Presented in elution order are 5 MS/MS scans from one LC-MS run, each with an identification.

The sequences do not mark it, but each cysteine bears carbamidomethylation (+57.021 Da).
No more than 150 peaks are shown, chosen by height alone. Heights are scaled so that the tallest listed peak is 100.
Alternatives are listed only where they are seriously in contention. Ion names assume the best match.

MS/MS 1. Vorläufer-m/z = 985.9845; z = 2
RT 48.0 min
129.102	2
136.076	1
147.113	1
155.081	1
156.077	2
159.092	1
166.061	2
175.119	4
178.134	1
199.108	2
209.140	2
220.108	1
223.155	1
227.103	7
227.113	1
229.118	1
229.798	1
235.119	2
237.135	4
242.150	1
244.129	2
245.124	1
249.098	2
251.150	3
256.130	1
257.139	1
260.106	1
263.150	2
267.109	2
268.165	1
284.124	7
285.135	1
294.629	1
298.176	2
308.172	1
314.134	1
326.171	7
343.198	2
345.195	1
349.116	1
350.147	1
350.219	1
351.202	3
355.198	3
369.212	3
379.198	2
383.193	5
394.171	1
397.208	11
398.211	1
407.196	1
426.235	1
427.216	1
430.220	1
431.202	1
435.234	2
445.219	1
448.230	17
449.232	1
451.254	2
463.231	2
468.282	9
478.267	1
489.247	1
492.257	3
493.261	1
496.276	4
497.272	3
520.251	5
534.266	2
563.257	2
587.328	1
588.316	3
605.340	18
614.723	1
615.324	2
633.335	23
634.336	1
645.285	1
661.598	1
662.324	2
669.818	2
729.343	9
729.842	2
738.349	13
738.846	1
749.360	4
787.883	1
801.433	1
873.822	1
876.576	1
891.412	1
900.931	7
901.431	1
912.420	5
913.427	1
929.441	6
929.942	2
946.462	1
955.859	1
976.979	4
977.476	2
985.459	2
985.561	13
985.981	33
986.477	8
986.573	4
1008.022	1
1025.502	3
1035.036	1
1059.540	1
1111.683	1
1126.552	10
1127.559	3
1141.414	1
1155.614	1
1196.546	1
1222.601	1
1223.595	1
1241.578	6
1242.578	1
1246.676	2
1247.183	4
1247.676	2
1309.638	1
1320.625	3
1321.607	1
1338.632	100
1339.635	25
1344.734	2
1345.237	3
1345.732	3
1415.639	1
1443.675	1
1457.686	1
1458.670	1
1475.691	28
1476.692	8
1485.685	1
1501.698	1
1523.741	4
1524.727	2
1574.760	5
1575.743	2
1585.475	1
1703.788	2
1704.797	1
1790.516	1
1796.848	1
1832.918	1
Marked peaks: 136.076 is imm Y; 155.081 is internal GP; 159.092 is imm W; 175.119 is y(1); 199.108 is internal PE-CO; 209.140 is internal VH-CO; 227.103 is internal PE; 229.118 is internal EV; 235.119 is internal HP; 237.135 is internal VH; 245.124 is y(2)-NH3; 268.165 is b(3); 284.124 is internal GPE; 314.134 is internal PDT; 326.171 is internal PEV; 350.147 is internal HPD; 369.212 is a(4); 379.198 is b(4)-H2O; 383.193 is internal GPEV; 397.208 is b(4); 398.211 is b(4) isotope; 427.216 is internal PDTI; 430.220 is y(3)-H2O; 431.202 is y(3)-NH3; 448.230 is y(3); 449.232 is y(3) isotope; 463.231 is internal PEVH; 468.282 is a(5); 478.267 is b(5)-H2O; 496.276 is b(5); 563.257 is y(4); 605.340 is a(6); 615.324 is b(6)-H2O; 633.335 is b(6); 634.336 is b(6) isotope; 662.324 is y(5); 669.818 is y(11) 2+; 729.343 is y(12)-H2O 2+; 729.842 is y(12)-H2O 2+ isotope; 738.349 is y(12) 2+; 738.846 is y(12) 2+ isotope; 749.360 is y(6); 787.883 is y(13) 2+; 900.931 is y(15) 2+; 901.431 is y(15) 2+ isotope; 912.420 is y(7); 913.427 is y(7) isotope; 929.441 is y(16) 2+; 929.942 is y(16) 2+ isotope; 946.462 is b(9); 976.979 is parent-H2O 2+; 977.476 is parent-H2O 2+ isotope; 985.981 is parent 2+; 986.477 is parent 2+ isotope; 1025.502 is y(8); 1059.540 is b(10); 1126.552 is y(9); 1127.559 is y(9) isotope; 1222.601 is b(11); 1223.595 is b(11) isotope; 1241.578 is y(10); 1242.578 is y(10) isotope; 1309.638 is b(12); 1320.625 is y(11)-H2O; 1321.607 is y(11)-NH3; 1338.632 is y(11); 1339.635 is y(11) isotope; 1457.686 is y(12)-H2O; 1458.670 is y(12)-NH3; 1475.691 is y(12); 1476.692 is y(12) isotope; 1523.741 is b(14); 1574.760 is y(13); 1703.788 is y(14); 1704.797 is y(14) isotope; 1796.848 is b(16)
Candidate: LGPEVHPDTIYSVDWSR
ID confidence: 0.99
Calculated monoisotopic mass: 1969.9534 Da | Protein: Coronin-1A (CORO1A, P31146)

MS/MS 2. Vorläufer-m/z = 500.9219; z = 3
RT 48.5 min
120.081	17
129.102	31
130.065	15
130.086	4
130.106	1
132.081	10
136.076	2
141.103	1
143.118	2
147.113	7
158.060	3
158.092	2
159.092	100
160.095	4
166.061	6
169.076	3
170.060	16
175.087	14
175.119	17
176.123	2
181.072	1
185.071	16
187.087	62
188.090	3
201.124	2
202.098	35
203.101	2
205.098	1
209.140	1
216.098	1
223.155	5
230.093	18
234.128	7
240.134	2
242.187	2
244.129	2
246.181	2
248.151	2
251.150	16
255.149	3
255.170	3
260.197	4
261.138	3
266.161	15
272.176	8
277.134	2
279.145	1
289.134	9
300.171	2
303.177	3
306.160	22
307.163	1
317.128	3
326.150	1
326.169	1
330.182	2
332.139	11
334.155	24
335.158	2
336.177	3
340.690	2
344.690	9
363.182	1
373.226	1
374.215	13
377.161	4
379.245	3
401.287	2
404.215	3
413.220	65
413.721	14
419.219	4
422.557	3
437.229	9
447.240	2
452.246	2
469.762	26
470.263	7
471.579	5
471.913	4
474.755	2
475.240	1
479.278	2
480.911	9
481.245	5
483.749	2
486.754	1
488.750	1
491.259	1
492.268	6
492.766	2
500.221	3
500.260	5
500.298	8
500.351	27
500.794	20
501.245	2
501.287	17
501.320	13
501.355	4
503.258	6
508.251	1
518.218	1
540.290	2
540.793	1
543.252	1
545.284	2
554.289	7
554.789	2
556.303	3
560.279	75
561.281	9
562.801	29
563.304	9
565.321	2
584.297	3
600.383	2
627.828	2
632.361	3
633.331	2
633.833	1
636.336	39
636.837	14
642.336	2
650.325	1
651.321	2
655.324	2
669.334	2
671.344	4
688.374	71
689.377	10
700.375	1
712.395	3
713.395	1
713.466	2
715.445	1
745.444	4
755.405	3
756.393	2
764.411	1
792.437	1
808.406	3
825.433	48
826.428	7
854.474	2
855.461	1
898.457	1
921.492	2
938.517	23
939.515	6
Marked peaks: 120.081 is imm F; 158.092 is y(1)-NH3; 159.092 is imm W; 160.095 is imm W isotope; 175.119 is y(1); 176.123 is y(1) isotope; 202.098 is a(1); 203.101 is a(1) isotope; 223.155 is internal LH-CO; 230.093 is b(1); 251.150 is internal LH; 266.161 is internal HK; 272.176 is internal WL-CO; 300.171 is internal WL; 303.177 is y(2); 306.160 is internal FW-CO; 307.163 is internal FW-CO isotope; 334.155 is internal FW; 335.158 is internal FW isotope; 336.177 is y(6)-NH3 2+; 344.690 is y(6) 2+; 374.215 is y(3); 377.161 is b(2); 379.245 is internal LHK; 404.215 is y(7)-H2O 2+; 413.220 is y(7) 2+; 413.721 is y(7) 2+ isotope; 437.229 is internal WLH; 447.240 is internal FWL; 469.762 is y(8) 2+; 470.263 is y(8) 2+ isotope; 503.258 is y(4); 543.252 is y(5)-NH3; 554.289 is y(9)-NH3 2+; 554.789 is y(9)-NH3 2+ isotope; 560.279 is y(5); 561.281 is y(5) isotope; 562.801 is y(9) 2+; 563.304 is y(9) 2+ isotope; 565.321 is internal WLHK; 584.297 is internal FWLH; 627.828 is y(10)-NH3 2+; 636.336 is y(10) 2+; 636.837 is y(10) 2+ isotope; 671.344 is y(6)-NH3; 688.374 is y(6); 689.377 is y(6) isotope; 808.406 is y(7)-NH3; 825.433 is y(7); 921.492 is y(8)-NH3; 938.517 is y(8); 939.515 is y(8) isotope
Candidate: (carb)-WFWLHKGEAQR
ID confidence: 0.99
Calculated monoisotopic mass: 1499.7422 Da | Protein: Cytochrome c oxidase subunit 5B, mitochondrial (COX5B, P10606)

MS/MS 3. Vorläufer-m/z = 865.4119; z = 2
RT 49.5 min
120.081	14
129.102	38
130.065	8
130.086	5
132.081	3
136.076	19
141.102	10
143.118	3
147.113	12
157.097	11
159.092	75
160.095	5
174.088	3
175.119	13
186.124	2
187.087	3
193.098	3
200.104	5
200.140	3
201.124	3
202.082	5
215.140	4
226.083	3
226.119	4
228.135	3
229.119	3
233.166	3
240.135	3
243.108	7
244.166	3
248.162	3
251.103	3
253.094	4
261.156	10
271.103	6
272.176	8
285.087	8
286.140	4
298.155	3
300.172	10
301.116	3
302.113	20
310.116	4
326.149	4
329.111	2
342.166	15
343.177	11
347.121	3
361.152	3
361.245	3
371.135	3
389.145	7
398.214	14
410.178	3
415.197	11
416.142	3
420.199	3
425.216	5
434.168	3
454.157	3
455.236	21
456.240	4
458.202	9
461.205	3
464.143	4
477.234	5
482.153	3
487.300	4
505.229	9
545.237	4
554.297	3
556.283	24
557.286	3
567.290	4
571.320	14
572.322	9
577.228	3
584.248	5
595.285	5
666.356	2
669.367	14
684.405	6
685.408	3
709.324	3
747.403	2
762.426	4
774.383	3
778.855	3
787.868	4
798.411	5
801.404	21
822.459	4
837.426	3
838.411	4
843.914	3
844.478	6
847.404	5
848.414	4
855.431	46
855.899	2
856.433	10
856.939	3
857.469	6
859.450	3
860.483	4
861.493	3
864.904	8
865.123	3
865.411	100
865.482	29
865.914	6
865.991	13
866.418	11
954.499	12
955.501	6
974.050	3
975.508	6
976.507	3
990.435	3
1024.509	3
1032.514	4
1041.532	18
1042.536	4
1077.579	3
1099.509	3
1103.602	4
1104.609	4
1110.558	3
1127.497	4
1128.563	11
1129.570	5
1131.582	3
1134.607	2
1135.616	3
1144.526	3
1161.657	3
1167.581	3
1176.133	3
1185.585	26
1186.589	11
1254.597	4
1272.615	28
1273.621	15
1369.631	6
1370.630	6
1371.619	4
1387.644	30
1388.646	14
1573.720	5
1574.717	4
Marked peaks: 129.102 is a(1); 130.086 is y(1)-NH3; 147.113 is y(1); 157.097 is b(1); 159.092 is imm W; 160.095 is imm W isotope; 215.140 is internal IT; 261.156 is y(2); 286.140 is internal VGE; 302.113 is internal WD; 343.177 is b(2); 347.121 is internal DSGS; 371.135 is internal WDS-H2O; 389.145 is internal WDS; 398.214 is y(3); 410.178 is internal TGHN; 455.236 is y(4); 456.240 is y(4) isotope; 458.202 is b(3); 545.237 is b(4); 556.283 is y(5); 557.286 is y(5) isotope; 584.248 is b(5)-H2O; 669.367 is y(6); 778.855 is y(15)-NH3 2+; 798.411 is y(7); 837.426 is y(8)-H2O; 838.411 is y(8)-NH3; 855.431 is y(8); 856.433 is y(8) isotope; 865.411 is parent 2+; 865.914 is parent 2+ isotope; 866.418 is parent 2+ 2nd isotope; 954.499 is y(9); 955.501 is y(9) isotope; 1024.509 is y(10)-NH3; 1041.532 is y(10); 1042.536 is y(10) isotope; 1110.558 is y(11)-H2O; 1128.563 is y(11); 1129.570 is y(11) isotope; 1167.581 is y(12)-H2O; 1185.585 is y(12); 1186.589 is y(12) isotope; 1254.597 is y(13)-H2O; 1272.615 is y(13); 1273.621 is y(13) isotope; 1369.631 is y(14)-H2O; 1370.630 is y(14)-NH3; 1387.644 is y(14); 1388.646 is y(14) isotope; 1573.720 is y(15); 1574.717 is y(15) isotope
Candidate: (carb)-LWDSGSSVGEITGHNK
ID confidence: 0.99
Calculated monoisotopic mass: 1728.8067 Da | Protein: WD repeat-containing protein 1 (WDR1, O75083)

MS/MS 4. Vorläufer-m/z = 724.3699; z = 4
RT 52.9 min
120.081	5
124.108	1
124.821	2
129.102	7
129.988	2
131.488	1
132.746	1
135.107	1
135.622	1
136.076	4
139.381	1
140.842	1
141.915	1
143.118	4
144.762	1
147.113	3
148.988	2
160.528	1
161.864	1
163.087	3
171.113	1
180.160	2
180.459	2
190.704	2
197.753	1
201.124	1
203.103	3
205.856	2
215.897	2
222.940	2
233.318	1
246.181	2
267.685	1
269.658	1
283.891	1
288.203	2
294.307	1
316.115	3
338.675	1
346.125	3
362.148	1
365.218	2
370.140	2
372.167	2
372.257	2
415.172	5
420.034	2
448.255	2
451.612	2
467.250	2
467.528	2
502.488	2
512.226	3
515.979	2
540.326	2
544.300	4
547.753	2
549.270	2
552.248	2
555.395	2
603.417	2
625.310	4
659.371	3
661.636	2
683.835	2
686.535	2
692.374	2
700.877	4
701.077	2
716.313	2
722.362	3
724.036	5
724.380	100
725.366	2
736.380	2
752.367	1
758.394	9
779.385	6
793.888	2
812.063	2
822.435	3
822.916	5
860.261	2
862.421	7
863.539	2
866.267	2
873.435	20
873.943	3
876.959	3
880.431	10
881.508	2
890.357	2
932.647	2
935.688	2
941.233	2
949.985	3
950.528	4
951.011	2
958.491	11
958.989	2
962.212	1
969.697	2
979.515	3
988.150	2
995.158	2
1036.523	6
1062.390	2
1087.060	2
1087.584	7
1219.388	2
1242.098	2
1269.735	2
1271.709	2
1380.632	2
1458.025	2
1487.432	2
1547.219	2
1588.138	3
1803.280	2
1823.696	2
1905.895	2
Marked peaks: 120.081 is imm F; 129.102 is y(1)-H2O; 136.076 is imm Y; 143.118 is internal IG-CO; 147.113 is y(1); 163.087 is a(1); 171.113 is internal IG; 201.124 is internal TV; 246.181 is y(2); 316.115 is internal DEA; 346.125 is internal TED; 365.218 is internal PPIG; 415.172 is b(3); 467.250 is y(8)-NH3 2+; 512.226 is b(4); 544.300 is y(9) 2+; 659.371 is y(6); 692.374 is y(12)-NH3 2+; 700.877 is y(12) 2+; 722.362 is b(6); 758.394 is y(13) 2+; 779.385 is b(7); 822.435 is y(7); 822.916 is y(14) 2+; 862.421 is b(8)-H2O; 873.435 is y(15) 2+; 873.943 is y(15) 2+ isotope; 880.431 is b(8); 949.985 is y(17)-NH3 2+; 950.528 is y(8); 958.491 is y(17) 2+; 958.989 is y(17) 2+ isotope; 1036.523 is b(10); 1087.060 is y(20) 2+; 1087.584 is y(9); 1271.709 is y(11)
Candidate: (carb)-FSHPPIGTVGLTEDEAIHKYGIENVK
ID confidence: 0.99
Calculated monoisotopic mass: 2893.4610 Da | Protein: Glutathione reductase, mitochondrial (GSR, P00390)

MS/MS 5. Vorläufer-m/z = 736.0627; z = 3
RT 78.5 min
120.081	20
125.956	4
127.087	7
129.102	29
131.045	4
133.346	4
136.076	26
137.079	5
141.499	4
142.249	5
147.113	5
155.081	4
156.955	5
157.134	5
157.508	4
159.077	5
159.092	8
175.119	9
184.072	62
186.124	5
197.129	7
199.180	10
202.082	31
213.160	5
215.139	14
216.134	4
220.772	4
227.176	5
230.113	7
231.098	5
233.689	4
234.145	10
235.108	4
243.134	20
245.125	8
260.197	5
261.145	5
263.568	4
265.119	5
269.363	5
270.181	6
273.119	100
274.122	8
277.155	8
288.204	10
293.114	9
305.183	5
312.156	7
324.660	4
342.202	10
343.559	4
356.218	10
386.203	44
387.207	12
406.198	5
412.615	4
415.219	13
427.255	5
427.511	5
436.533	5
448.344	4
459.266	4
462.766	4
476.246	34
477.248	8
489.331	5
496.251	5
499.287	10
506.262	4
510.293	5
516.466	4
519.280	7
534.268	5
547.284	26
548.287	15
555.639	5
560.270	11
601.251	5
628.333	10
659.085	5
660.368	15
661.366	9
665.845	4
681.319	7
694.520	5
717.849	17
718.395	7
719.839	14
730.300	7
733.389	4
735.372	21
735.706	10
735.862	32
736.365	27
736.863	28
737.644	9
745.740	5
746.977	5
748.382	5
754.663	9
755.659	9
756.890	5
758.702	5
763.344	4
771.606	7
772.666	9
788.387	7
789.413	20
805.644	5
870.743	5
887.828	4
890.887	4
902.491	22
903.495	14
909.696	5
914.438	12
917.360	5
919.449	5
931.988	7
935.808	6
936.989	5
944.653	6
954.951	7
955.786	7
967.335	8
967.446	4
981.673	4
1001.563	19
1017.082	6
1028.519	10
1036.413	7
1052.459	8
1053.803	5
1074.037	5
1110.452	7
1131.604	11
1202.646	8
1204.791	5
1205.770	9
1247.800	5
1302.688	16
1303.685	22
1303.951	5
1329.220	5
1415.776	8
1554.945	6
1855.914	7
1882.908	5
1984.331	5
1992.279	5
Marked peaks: 129.102 is y(1)-H2O; 131.045 is b(1); 136.076 is imm Y; 137.079 is imm Y isotope; 147.113 is y(1); 159.077 is internal AS; 184.072 is b(2)-H2O; 197.129 is internal LT-H2O; 199.180 is internal IL-CO; 202.082 is b(2); 213.160 is internal VL; 215.139 is internal LT; 216.134 is y(2)-H2O; 227.176 is internal IL; 230.113 is y(5)-NH3 2+; 234.145 is y(2); 243.134 is internal LE; 245.125 is a(3); 265.119 is internal EY-CO; 273.119 is b(3); 274.122 is b(3) isotope; 277.155 is internal YL; 293.114 is internal EY; 305.183 is y(3); 342.202 is internal EVL; 356.218 is internal ILE; 386.203 is b(4); 387.207 is b(4) isotope; 406.198 is internal LEY; 415.219 is internal LTAE; 427.255 is internal AILE; 476.246 is y(5); 477.248 is y(5) isotope; 499.287 is b(5); 519.280 is internal ILEY; 547.284 is y(6); 548.287 is y(6) isotope; 628.333 is b(6); 660.368 is y(7); 661.366 is y(7) isotope; 789.413 is y(8); 902.491 is y(9); 903.495 is y(9) isotope; 1001.563 is y(10); 1302.688 is y(13); 1303.685 is y(13) isotope; 1415.776 is y(14)
Candidate: (carb)-SAAILEYLTAEVLELAGNASK
ID confidence: 0.99
Calculated monoisotopic mass: 2205.1529 Da

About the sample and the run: Source organism: Homo sapiens. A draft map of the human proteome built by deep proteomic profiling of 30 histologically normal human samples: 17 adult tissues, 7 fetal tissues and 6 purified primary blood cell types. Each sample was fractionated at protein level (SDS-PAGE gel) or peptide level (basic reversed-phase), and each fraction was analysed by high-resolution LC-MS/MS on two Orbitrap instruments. Fragmentation by HCD.